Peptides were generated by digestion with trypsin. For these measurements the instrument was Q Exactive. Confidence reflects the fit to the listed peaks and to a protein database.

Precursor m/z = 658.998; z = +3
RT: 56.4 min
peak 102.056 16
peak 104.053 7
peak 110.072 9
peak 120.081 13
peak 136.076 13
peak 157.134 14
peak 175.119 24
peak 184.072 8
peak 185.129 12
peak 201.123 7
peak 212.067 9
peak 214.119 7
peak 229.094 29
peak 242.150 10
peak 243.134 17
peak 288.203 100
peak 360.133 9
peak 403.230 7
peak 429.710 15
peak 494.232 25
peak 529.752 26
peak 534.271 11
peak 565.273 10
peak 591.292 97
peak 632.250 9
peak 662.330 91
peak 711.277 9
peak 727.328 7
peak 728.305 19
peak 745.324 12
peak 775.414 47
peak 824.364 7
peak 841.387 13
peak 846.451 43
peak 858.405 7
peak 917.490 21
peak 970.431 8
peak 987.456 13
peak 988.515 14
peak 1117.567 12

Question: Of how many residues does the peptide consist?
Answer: The peptide is 19 residues long.

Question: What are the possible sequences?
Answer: NNMGNTLLEAAALAGMDLR - 99%

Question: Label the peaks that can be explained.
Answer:
y2 288.203
y5 591.292
y6 662.330
y7 775.414
y8 846.451
b2 229.094
y1 175.119
y9 917.490
b7-17 728.305
int(LE) 243.134
imm E 102.056
int(AL-28) 157.134
b8-17 841.387
b9 987.456
b7 745.324
y11 1117.567
int(AL) 185.129
y4 534.271
int(LAG) 242.150
b3 360.133
b6 632.250
b2-17 212.067
b9-17 970.431
imm M 104.053
int(AAA) 214.119
y3 403.230